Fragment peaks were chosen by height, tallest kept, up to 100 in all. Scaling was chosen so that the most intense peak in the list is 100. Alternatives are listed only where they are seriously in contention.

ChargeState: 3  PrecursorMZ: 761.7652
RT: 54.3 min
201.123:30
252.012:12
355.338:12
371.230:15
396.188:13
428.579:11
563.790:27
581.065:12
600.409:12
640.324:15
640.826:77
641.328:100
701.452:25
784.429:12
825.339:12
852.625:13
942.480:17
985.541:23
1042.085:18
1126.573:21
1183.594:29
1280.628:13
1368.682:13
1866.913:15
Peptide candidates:
#1 TVLGVGPAPKSMVDMVTGGLKLL (about even, 60%)
#2 none of these (about even, 40%)
Peak annotations:
b2 201.123
b4 371.230
y6 600.409
y7 701.452
y20++ 985.541
y21++ 1042.085

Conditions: Sample source (organism): Thermochaetoides thermophila. The sample: material: purified mitochondrial complex I. The peptides come from proteins digested with trypsin. Fragmentation: HCD; instrument: Orbitrap Fusion Lumos.